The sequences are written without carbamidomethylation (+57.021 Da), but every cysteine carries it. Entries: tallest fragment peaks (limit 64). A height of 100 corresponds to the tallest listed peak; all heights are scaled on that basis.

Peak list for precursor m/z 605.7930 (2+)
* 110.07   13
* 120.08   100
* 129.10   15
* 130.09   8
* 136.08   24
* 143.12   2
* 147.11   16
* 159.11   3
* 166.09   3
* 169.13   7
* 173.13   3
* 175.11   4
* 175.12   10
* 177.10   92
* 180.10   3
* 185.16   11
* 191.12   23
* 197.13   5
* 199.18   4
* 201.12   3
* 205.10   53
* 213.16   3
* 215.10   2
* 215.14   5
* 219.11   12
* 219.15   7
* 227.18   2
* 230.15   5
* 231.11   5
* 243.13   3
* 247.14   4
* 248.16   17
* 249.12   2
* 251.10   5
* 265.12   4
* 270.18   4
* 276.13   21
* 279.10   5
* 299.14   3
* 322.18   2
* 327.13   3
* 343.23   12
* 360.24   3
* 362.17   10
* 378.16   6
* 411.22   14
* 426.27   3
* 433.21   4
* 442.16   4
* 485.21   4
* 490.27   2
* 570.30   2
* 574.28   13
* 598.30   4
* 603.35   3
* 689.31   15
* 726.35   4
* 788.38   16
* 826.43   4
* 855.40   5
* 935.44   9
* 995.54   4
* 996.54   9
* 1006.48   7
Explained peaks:
- 120.08: imm F
- 177.10: a2
- 205.10: b2
- 136.08: imm Y
- 191.12: int(FA-CO)
- 276.13: b3
- 248.16: y2
- 147.11: y1
- 788.38: y6
- 129.10: y1-H2O
- 689.31: y5
- 411.22: y3
- 574.28: y4
- 219.11: int(FA)
- 362.17: int(FVD)
- 935.44: y7
- 130.09: y1-NH3
- 219.15: int(FV-CO)
- 1006.48: y8
- 378.16: int(VDY)
- 279.10: int(DY)
- 251.10: int(DY-CO)
- 230.15: y2-H2O
- 442.16: int(DYY)
- 247.14: int(FV)
- 433.21: int(AFVD)
- 265.12: int(YT)
- 299.14: int(YY-CO)
- 327.13: int(YY)
- 215.10: int(VD)
First choice: GFAFVDYYTK
Confidence: confident, 99%
Chemical formula: C60H79N11O16 | Calculated monoisotopic mass: 1209.5706 Da | Cleavages seen: 8 of 9 | Measured neutral mass: 1209.571 Da | Order not shown by the fragments: G1-F2

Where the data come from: Organisms in this study: Spodoptera frugiperda and Trichoplusia ni. Conditions of this sample: strain: Sf21; material: cells; extract: tryptic peptides, high pH reversed-phase prefractionated; method: MaxQuant Andromeda peak list, HCD FTMS. Digestion: trypsin. Note that fragments of known charge are reported as if singly charged.